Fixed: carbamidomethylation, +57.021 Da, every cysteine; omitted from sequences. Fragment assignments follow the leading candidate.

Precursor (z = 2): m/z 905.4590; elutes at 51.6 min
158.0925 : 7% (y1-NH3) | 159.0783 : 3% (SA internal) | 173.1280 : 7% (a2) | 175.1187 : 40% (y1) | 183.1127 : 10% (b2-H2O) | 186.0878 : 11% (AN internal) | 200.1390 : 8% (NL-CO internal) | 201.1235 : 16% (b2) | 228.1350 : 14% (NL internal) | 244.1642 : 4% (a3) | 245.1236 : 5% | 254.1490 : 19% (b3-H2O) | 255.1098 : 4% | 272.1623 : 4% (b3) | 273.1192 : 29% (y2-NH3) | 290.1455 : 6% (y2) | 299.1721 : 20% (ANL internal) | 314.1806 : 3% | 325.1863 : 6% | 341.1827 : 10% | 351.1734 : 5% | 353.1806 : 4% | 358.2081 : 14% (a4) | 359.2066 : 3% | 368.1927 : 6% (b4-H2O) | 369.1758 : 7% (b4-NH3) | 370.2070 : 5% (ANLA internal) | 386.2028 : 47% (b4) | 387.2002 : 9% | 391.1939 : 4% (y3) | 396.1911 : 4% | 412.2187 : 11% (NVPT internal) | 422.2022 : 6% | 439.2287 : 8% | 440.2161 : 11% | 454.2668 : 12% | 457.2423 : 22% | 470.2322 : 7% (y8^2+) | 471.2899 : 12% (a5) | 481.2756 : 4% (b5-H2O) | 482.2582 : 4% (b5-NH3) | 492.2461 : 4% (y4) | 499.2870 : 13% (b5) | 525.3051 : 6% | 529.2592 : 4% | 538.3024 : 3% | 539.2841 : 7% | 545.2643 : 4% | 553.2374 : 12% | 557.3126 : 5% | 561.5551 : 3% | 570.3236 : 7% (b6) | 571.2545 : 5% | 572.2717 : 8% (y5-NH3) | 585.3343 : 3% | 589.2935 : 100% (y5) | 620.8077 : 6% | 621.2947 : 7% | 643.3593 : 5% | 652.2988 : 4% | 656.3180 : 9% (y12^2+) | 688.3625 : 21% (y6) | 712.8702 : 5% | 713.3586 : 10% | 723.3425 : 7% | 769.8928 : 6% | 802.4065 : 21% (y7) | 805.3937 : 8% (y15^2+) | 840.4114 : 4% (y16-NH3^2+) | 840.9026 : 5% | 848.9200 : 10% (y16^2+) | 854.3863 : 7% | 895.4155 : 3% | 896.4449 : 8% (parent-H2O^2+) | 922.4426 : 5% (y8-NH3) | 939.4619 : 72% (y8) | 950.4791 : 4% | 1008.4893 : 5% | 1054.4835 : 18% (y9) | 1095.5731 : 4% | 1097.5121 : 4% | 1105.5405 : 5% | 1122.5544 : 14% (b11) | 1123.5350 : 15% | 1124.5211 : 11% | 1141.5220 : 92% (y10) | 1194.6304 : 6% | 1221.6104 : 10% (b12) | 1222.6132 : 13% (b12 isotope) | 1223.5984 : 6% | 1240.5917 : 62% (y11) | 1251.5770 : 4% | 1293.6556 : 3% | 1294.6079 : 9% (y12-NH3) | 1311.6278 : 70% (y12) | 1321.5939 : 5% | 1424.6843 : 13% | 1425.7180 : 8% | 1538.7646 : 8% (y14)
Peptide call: ISANLAVSDHNVPTTDR (confidence 99%)
Modifications: none | Formula: C75H124N24O28 | Theoretical neutral mass: 1808.9017 Da | Precursor mass error: +1.0 ppm | Matched intensity: 74% | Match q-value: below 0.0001 | Source protein: 3-isopropylmalate dehydratase large subunit (leuC, Q1LKH4) | Location: 54-70 | Species: Cupriavidus metallidurans | Precursor neutral mass: 1808.903 Da

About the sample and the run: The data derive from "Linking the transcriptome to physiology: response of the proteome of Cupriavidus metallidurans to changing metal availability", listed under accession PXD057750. Biological source: Cupriavidus metallidurans CH34. Sample conditions: medium: Tris-buffered mineral salt medium with sodium gluconate. Digested with trypsin. Instrument: Orbitrap Exploris 480, HCD.